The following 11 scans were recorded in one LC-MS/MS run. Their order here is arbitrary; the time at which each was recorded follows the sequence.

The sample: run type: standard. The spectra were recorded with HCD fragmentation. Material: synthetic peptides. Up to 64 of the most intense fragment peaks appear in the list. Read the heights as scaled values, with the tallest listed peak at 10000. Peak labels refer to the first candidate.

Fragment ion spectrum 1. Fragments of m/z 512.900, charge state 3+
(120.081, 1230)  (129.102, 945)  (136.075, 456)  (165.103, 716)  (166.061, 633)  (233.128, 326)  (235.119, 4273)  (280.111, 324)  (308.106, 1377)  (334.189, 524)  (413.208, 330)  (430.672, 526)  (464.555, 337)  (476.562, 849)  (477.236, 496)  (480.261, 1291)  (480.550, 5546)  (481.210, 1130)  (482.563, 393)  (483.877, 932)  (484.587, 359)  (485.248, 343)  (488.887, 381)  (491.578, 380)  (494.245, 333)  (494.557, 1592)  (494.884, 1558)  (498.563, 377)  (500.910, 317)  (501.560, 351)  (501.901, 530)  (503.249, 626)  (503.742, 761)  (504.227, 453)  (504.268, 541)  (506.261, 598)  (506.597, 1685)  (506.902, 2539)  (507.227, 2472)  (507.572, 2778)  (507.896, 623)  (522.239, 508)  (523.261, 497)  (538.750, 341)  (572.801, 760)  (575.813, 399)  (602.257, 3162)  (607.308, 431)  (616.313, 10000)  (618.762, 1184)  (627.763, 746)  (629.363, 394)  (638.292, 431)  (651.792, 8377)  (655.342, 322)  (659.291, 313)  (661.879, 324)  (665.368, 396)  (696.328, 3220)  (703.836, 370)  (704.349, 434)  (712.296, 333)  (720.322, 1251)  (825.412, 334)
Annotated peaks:
y4 480.261
y6 +GK 665.368
y7 +C(cam) 825.412
y7^2 413.208
y9^2 +SM 522.239
y10^2 +C(cam) 602.257
y11^2 +V 651.792
y12^2 +H 720.322
y12^3 480.550
b2 +PH 235.119
b3 +V 334.189
b6 +C(cam)SM 712.296
precursor-H2O^3 506.902
precursor-NH3^3 507.227
imm(F) 120.081
Sequence: PHVC(cam)SMC(cam)GKAFSR 0.99
Eluted at 19.1 min

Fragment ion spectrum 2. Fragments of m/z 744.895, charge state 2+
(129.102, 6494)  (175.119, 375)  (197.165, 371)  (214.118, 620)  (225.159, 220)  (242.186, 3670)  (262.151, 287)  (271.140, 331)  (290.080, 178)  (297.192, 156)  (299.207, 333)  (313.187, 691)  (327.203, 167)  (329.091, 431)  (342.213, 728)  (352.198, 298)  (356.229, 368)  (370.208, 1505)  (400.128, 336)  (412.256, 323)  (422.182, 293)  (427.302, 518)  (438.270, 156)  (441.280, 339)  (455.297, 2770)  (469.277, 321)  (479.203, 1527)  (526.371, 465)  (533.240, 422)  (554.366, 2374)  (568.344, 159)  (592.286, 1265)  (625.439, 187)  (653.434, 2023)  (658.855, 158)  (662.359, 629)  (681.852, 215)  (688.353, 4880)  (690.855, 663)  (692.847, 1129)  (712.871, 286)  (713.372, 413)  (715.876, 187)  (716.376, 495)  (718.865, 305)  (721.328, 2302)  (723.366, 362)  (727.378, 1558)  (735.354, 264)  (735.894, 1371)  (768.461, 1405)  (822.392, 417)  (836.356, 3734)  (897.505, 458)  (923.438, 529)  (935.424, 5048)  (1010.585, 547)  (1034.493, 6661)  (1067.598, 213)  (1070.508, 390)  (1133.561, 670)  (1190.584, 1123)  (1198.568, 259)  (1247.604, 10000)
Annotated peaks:
y1 +R 175.119
y2 +S 262.151
y3 +C(cam) 422.182
y4 +G 479.203
y5 +L 592.286
y6 +E 721.328
y7 +D 836.356
y8 +V 935.424
y9 +V 1034.493
y10 +V 1133.561
y11 +G 1190.584
y12 +G 1247.604
y13^2 +K 688.353
b2 +LK 242.186
b3 +G 299.207
b4 +G 356.229
b5 +V 455.297
b6 +V 554.366
b7 +V 653.434
b8 +D 768.461
b9 +E 897.505
b10 +L 1010.585
b2-NH3 225.159
b5-NH3 438.270
a5 427.302
a6 526.371
a7 625.439
precursor-H2O^2 735.894
int. GGV 214.118
int. GGVV 313.187
int. KGGV 342.213
Sequence: LKGGVVVDELGC(cam)SR 0.99
Eluted at 29.9 min

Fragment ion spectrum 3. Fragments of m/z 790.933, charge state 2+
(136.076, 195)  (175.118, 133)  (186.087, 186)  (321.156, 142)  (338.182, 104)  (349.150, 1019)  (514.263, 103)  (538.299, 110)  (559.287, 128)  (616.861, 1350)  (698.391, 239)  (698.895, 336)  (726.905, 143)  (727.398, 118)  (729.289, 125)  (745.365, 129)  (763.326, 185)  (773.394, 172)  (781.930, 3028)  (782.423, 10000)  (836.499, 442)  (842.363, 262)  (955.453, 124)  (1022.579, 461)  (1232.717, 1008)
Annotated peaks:
y1 +R 175.118
y2 +Y 338.182
y4 +TV 538.299
y7 +GKL 836.499
y8 +W 1022.579
y10 +PI 1232.717
y10^2 616.861
y11^2 +Y 698.391
y12^2 +G 726.905
b2 +QG 186.087
b3 +Y 349.150
b5 +PI 559.287
b6 +W 745.365
a3 321.156
precursor-H2O^2 781.930
precursor-NH3^2 782.423
imm(Y) 136.076
y11^2 13C 698.895
Sequence: QGYPIWGKLTVYR 0.99
Eluted at 41.9 min

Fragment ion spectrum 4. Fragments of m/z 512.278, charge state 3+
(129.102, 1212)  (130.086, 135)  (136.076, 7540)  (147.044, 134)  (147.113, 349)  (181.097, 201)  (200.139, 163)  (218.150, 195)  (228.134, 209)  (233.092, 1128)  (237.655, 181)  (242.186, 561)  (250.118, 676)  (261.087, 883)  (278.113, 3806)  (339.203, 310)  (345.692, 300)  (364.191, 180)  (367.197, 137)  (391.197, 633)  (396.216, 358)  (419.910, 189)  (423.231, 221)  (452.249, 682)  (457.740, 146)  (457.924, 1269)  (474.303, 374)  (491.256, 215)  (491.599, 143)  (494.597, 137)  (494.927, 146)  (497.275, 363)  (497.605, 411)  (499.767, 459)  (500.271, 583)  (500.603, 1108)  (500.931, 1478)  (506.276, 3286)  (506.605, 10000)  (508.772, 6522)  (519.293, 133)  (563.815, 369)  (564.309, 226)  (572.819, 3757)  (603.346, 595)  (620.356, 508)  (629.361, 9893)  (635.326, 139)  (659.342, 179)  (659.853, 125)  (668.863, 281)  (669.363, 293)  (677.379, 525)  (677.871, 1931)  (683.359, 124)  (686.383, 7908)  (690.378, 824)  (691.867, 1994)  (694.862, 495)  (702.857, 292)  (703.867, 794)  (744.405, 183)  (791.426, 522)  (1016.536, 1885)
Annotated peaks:
y1 +K 147.113
y2 +A 218.150
y4 +KQ 474.303
y4^2 237.655
y5 +E 603.346
y6 +S 690.378
y6^2 345.692
y7 +T 791.426
y7^2 396.216
y9 +PQ 1016.536
y9^2 508.772
y10^2 +K 572.819
y11^2 +L 629.361
y11^3 419.910
y12^2 +N 686.383
y12^3 457.924
b2 +YN 278.113
b3 +L 391.197
b4 +K 519.293
b6 +PQ 744.405
b7^2 +T 423.231
b11^2 659.342
b12^2 +A 694.862
y1-H2O 129.102
y1-NH3 130.086
y2-H2O 200.139
y9-H2O^2 499.767
y10-H2O^2 563.815
y10-NH3^2 564.309
y11-H2O^2 620.356
y12-H2O^2 677.379
y12-NH3^2 677.871
b2-NH3 261.087
b6-NH3^2 364.191
b8-H2O^2 457.740
a2 250.118
precursor-H2O^3 506.276
precursor-NH3^3 506.605
int. NL 228.134
int. LK 242.186
imm(Y) 136.076
Sequence: YNLKPQTSEKQAK 0.99
Eluted at 14.7 min

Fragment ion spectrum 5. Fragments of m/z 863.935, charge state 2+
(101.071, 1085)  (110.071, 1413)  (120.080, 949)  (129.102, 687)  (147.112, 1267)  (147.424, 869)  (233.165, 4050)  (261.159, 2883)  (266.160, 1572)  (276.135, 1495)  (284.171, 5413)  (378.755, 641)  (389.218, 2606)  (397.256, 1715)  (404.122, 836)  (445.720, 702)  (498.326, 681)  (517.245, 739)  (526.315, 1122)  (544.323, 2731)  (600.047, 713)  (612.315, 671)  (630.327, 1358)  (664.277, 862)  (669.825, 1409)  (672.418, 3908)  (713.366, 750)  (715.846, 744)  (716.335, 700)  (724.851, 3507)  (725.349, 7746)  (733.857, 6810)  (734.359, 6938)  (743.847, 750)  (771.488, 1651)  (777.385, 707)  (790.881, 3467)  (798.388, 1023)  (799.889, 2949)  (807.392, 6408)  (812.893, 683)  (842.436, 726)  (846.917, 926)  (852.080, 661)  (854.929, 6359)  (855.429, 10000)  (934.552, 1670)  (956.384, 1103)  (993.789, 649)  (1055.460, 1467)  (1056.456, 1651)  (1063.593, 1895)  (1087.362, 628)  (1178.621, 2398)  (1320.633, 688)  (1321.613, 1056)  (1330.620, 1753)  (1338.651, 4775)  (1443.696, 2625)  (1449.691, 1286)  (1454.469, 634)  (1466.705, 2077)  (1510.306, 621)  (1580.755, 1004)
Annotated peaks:
y1 +K 147.112
y2 +H 284.171
y3 +L 397.256
y4 +F 544.323
y5 +K 672.418
y6 +V 771.488
y7 +Y 934.552
y8 +E 1063.593
y9 +D 1178.621
y10 +C(cam) 1338.651
y10^2 669.825
y11 +Q 1466.705
y11^2 733.857
y12^2 +F 807.392
b2 +IF 261.159
b3 +Q 389.218
b5 +C(cam)D 664.277
b7 +EY 956.384
b10 +VKF 1330.620
b11 +L 1443.696
b12 +H 1580.755
b12^2 790.881
y1-H2O 129.102
y2-H2O 266.160
y4-H2O 526.315
y10-H2O 1320.633
y10-NH3 1321.613
y11-NH3 1449.691
y11-H2O^2 724.851
y11-NH3^2 725.349
y12-H2O^2 798.388
a2 233.165
precursor-H2O^2 854.929
int. FQ 276.135
int. QC(cam)D 404.122
imm(Q) 101.071
imm(H) 110.071
imm(F) 120.080
y11^2 13C 734.359
precursor-H2O^2 13C 855.429
Sequence: IFQC(cam)DEYVKFLHK 0.99
Eluted at 36.5 min

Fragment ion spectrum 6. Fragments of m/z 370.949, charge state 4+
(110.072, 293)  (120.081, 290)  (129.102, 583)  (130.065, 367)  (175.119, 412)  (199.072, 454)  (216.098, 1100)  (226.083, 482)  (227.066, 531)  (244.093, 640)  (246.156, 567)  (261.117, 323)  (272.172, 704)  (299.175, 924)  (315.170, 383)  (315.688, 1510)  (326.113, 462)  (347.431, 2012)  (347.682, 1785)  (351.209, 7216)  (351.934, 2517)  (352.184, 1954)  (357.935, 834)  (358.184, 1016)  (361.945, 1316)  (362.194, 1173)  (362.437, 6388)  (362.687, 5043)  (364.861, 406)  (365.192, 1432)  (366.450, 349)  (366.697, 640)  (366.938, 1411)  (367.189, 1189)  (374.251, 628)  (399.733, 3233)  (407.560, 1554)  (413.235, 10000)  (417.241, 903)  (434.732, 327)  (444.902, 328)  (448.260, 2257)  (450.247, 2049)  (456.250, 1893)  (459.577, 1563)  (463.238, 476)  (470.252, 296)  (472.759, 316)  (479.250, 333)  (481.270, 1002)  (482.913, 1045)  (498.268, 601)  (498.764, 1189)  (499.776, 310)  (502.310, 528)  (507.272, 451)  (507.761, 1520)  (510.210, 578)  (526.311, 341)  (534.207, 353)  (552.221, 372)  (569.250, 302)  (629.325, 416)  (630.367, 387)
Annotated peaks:
y1 +R 175.119
y2 +A 246.156
y3 +K 374.251
y4 +Q 502.310
y6 +GA 630.367
y6^2 315.688
y7^2 +A 351.209
y8^2 +P 399.733
y9^2 +P 448.260
y9^3 299.175
y10^2 +R 526.311
y11^3 +W 413.235
y12^3 +E 456.250
b2 +NE 244.093
b2-H2O 226.083
b2-NH3 227.066
b4-NH3 569.250
a2 216.098
precursor-H2O^4 366.450
precursor-NH3^4 366.697
Sequence: NEWRPPAGAQKAR 0.99
Eluted at 17.0 min

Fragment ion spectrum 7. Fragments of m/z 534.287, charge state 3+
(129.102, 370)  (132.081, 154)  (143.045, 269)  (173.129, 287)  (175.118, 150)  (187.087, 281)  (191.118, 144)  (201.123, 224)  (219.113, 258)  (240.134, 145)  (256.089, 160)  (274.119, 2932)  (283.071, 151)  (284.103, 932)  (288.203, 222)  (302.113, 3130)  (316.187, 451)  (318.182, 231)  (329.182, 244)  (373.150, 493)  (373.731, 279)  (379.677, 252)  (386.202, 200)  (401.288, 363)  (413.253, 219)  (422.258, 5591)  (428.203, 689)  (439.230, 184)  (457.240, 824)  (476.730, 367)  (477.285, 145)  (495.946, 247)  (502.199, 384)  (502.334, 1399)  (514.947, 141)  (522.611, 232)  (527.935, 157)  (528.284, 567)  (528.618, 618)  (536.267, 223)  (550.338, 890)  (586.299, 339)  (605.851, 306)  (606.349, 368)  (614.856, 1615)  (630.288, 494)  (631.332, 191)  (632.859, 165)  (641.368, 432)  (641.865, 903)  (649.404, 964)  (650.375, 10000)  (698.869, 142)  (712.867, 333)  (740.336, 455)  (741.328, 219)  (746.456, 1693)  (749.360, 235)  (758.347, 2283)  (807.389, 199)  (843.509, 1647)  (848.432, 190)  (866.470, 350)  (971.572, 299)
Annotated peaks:
y1 +R 175.118
y2 +I 288.203
y3 +L 401.288
y4 +T 502.334
y5 +F 649.404
y6 +P 746.456
y6^2 373.731
y7 +P 843.509
y7^2 422.258
y8 +Q 971.572
y9^2 +K 550.338
y10^2 +E 614.856
y11^2 +A 650.375
y12^3 +W 495.946
b2 +DW 302.113
b3 +A 373.150
b5 +EK 630.288
b6 +Q 758.347
b6^2 379.677
b7^2 +P 428.203
b8^2 +P 476.730
y7-H2O^2 413.253
y8-H2O^2 477.285
y10-H2O^2 605.851
y10-NH3^2 606.349
y11-H2O^2 641.368
y11-NH3^2 641.865
b2-H2O 284.103
b6-H2O 740.336
a2 274.119
precursor-H2O^3 528.284
int. AEK 329.182
int. EKQ 386.202
int. AEKQ 457.240
precursor-H2O^3 13C 528.618
Sequence: DWAEKQPPFTLIR 0.99
Eluted at 43.6 min

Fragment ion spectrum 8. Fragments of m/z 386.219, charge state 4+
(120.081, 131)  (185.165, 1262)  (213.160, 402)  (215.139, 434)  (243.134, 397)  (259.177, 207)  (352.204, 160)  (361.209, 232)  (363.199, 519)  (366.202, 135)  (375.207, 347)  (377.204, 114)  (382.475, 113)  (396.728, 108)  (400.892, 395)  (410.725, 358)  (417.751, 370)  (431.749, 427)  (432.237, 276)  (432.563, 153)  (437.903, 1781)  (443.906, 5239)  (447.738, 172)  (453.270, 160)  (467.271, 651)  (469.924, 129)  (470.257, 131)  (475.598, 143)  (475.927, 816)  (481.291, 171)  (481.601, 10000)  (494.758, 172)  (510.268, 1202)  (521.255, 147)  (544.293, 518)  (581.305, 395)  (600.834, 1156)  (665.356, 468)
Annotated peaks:
y3 +STR 363.199
y4 +F 510.268
y5 +A 581.305
y8^2 +RNH 494.758
y9^2 +V 544.293
y10^2 +L 600.834
y10^3 400.892
y11^2 +E 665.356
y11^3 443.906
y12^3 +L 481.601
b2 +VL 213.160
a2 185.165
int. LE-CO 215.139
int. LE 243.134
imm(F) 120.081
Sequence: VLELVRNHAFSTR 0.99
Eluted at 30.1 min

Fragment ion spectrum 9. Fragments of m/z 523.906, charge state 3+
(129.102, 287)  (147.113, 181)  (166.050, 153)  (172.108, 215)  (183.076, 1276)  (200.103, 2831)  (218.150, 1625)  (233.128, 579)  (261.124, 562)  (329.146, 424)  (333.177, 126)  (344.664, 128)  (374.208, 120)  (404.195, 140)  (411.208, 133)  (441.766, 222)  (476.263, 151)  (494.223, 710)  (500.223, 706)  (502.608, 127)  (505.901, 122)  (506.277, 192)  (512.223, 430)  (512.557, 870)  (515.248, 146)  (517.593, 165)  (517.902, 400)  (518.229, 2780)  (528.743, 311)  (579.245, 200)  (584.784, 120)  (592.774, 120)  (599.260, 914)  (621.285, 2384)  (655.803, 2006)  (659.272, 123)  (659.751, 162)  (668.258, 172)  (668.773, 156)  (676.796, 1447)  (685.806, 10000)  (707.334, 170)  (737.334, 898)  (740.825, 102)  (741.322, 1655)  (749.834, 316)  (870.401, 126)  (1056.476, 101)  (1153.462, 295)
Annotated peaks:
y1 +K 147.113
y2 +A 218.150
y3 +D 333.177
y5 +MD 579.245
y6 +K 707.334
y7 +Y 870.401
y8 +W 1056.476
y8^2 528.743
y9^2 +Q 592.774
y10^2 +G 621.285
y11^2 +E 685.806
y12^2 +Q 749.834
y12^3 500.223
b2 +AQ 200.103
b3 +E 329.146
y1-H2O 129.102
y12-H2O^2 740.825
y12-NH3^2 741.322
b2-NH3 183.076
a2 172.108
precursor-H2O^3 517.902
precursor-NH3^3 518.229
Sequence: AQEGQWYKMDDAK 0.99
Eluted at 26.2 min

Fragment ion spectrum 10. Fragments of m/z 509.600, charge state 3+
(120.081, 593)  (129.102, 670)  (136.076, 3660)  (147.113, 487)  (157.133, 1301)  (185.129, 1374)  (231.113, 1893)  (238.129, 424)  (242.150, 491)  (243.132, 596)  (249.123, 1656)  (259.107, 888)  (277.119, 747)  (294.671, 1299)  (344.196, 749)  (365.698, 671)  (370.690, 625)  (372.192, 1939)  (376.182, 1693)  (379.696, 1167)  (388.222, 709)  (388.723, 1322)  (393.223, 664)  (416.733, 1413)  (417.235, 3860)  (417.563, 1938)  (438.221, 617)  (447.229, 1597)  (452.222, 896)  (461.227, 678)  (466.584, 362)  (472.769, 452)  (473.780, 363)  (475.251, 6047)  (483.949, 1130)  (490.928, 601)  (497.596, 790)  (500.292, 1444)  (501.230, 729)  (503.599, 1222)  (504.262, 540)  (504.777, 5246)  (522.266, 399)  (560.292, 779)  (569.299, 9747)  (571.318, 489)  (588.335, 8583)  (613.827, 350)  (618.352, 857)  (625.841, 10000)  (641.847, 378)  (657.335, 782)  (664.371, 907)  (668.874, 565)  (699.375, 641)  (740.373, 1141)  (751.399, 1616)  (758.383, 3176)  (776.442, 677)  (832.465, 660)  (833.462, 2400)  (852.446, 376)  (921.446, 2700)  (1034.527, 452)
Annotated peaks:
y1 +K 147.113
y3 +ND 376.182
y4 +V 475.251
y4^2 238.129
y5 +L 588.335
y5^2 294.671
y6 +Y 751.399
y7 +T 852.446
y8^2 +R 504.777
y9^2 +E 569.299
y10^2 +L 625.841
y10^3 417.563
y11^2 +F 699.375
y11^3 466.584
b2 +EF 277.119
y1-H2O 129.102
y9-H2O^2 560.292
b2-H2O 259.107
b3-H2O 372.192
b4-H2O 501.230
b5-H2O 657.335
b6-H2O 758.383
b6-H2O^2 379.696
b7-H2O 921.446
b7-H2O^2 461.227
b8-H2O 1034.527
a2 249.123
precursor-H2O^3 503.599
int. LE 243.132
imm(F) 120.081
imm(Y) 136.076
Sequence: EFLERTYLVNDK 0.99
Eluted at 33.3 min

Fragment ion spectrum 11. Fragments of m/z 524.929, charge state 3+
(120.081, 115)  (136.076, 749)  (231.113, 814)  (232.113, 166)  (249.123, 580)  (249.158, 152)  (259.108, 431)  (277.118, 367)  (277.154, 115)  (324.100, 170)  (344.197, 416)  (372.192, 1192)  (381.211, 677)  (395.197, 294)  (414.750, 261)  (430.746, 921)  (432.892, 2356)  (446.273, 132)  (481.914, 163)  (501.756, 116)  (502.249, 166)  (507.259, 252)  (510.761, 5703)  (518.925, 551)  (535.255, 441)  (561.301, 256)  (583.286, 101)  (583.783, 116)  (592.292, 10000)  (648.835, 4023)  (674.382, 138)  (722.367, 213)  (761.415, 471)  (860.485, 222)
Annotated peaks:
y4 446.273
y5 +D 561.301
y6 +L 674.382
y7 +S 761.415
y7^2 381.211
y8 +V 860.485
y8^2 430.746
y9^2 +C(cam) 510.761
y10^2 +Y 592.292
y10^3 395.197
y11^2 +L 648.835
y11^3 432.892
y12^2 +F 722.367
y12^3 481.914
b2 +EF 277.118
y9-H2O^2 501.756
y9-NH3^2 502.249
y10-H2O^2 583.286
y10-NH3^2 583.783
b2-H2O 259.108
b3-H2O 372.192
b4-H2O 535.255
a2 249.123
precursor-H2O^3 518.925
int. LY-CO 249.158
int. LY 277.154
int. YC(cam) 324.100
imm(F) 120.081
imm(Y) 136.076
Sequence: EFLYC(cam)VSLDGKNK 0.99
Eluted at 36.9 min